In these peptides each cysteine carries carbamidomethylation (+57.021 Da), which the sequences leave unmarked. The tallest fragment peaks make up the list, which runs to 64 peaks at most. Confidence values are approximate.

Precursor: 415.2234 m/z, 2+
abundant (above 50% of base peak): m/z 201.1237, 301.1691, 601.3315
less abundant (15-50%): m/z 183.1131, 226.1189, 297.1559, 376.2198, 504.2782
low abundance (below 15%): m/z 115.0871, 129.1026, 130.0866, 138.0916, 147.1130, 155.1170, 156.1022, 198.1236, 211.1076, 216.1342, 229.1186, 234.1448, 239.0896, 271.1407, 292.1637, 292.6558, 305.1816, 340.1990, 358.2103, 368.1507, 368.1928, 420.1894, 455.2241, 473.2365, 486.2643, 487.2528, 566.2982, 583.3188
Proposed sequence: EVPQAASK
Estimated confidence: 99%
Mods: none; Neutral mass: 828.432 Da
Peak identities:
129.1026 → y1-H2O
130.0866 → y1-NH3
147.1130 → y1
198.1236 → int(PQ-CO)
201.1237 → a2
211.1076 → b2-H2O
216.1342 → y2-H2O
226.1189 → int(PQ)
229.1186 → b2
234.1448 → y2
271.1407 → int(QAA)
292.1637 → y6-H2O++
292.6558 → y6-NH3++
297.1559 → int(PQA)
301.1691 → y6++
305.1816 → y3
358.2103 → y4-H2O
368.1928 → int(PQAA)
376.2198 → y4
455.2241 → int(PQAAS)
486.2643 → y5-H2O
487.2528 → y5-NH3
504.2782 → y5
583.3188 → y6-H2O
601.3315 → y6

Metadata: The sample originates from Homo sapiens. Enzyme used for proteolysis: trypsin. Peptides were fragmented with HCD.